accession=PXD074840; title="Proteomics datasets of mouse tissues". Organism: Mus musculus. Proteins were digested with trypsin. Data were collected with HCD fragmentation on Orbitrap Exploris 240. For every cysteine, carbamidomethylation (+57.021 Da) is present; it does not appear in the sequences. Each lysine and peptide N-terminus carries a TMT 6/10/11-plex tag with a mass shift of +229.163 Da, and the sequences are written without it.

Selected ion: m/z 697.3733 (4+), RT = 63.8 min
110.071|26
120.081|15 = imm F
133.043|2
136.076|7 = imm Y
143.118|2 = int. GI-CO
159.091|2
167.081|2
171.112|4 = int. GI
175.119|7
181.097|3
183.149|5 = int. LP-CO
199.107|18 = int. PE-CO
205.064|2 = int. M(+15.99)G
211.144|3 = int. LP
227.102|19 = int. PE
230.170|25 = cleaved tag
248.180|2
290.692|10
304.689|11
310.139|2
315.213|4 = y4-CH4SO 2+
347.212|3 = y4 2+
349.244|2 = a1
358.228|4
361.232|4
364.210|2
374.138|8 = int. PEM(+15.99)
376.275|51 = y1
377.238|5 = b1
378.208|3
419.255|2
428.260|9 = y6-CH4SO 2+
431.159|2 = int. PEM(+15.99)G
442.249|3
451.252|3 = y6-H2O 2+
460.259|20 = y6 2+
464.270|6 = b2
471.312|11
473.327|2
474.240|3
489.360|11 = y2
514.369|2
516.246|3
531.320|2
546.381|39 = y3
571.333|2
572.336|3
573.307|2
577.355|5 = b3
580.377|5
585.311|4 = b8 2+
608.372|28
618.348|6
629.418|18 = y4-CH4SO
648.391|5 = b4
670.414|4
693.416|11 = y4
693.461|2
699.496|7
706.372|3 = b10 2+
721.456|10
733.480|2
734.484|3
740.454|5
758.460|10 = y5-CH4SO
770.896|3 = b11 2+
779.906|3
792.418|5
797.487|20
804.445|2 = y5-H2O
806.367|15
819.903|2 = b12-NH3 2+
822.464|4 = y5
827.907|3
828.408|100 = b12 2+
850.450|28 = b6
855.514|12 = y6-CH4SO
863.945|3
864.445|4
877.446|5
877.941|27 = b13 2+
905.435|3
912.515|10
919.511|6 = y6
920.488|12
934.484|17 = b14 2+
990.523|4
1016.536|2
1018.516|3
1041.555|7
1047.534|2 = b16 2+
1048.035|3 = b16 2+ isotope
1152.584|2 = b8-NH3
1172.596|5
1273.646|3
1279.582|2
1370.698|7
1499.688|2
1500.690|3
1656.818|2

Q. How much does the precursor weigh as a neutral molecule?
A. That works out to 2785.464 Da: (m/z − 1.00728) × 4.

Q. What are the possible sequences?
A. FSIASDYRLEEDVLPEM(+15.99)GIK (0.99)

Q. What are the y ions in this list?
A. y1, y2, y3, y4, y5 and y6.

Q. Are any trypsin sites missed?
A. 1 altogether: after R8.

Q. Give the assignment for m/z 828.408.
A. The ion b12 2+ gives the peak at m/z 828.408; it corresponds to the first 12 residues (FSIASDYRLEED), charge 2+.

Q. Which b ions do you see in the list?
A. b1, b2, b3, b4, b6, b8, b10, b11, b12, b13, b14 and b16.